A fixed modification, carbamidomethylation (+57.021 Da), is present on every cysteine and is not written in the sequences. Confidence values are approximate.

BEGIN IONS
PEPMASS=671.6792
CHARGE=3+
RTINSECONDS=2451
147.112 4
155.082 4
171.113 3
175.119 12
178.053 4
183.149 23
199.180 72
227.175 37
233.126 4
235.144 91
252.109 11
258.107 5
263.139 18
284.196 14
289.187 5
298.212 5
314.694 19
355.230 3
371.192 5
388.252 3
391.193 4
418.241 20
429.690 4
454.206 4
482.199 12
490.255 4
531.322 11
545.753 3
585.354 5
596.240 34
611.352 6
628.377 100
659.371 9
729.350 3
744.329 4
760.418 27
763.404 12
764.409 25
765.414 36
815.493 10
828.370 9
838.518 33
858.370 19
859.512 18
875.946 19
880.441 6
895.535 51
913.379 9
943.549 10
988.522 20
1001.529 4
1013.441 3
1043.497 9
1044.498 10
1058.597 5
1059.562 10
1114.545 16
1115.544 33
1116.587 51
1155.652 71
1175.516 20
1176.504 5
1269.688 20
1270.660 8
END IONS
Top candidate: YVGDTAHNPYGPLPIATAR
Estimated probability: 99%
Runners-up: none close
Calculated monoisotopic mass: 2012.0116 Da | Intensity explained: 47% | Cleavages seen: 10 of 18 | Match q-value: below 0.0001 | Protein match: Glutamate racemase (murI, A0A9R0P509) | Residues: 37-55 | Taxon: Amycolatopsis mediterranei | Residues the ladder does not order: Y1-V2, G3-H7, P12-L13, A16-A18
Peak identities:
- 155.082: internal GP
- 175.119: y1
- 235.144: a2
- 252.109: internal HN
- 263.139: b2
- 314.694: y6++
- 418.241: y4
- 429.690: b8++
- 531.322: y5
- 611.352: y6-NH3
- 628.377: y6
- 744.329: b7
- 838.518: y8
- 858.370: b8
- 875.946: y17++
- 895.535: y9
- 1058.597: y10
- 1155.652: y11
- 1175.516: b11
- 1269.688: y12
Another precursor seems to contribute: LLGAEVTAEAVAAK, 2+, precursor 671.88. Ions: y1 147.112, b2 227.175, b3 284.196, y3 289.187, y4 388.252, y7 659.371, y8 760.418, y11 1059.562, y12 1116.587

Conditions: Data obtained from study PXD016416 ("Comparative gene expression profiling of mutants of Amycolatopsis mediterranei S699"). organism=Amycolatopsis mediterranei S699. Cells lysed in SDS/DTT buffer with heat-freeze cycles and bead beating, acetone/TCA precipitation, trypsin digestion (in-solution or in-gel), nanoLC C18 reversed-phase with data-dependent MS/MS on an Orbitrap. The sample: material: cells. The digesting enzyme was trypsin. Acquisition was done on Q Exactive.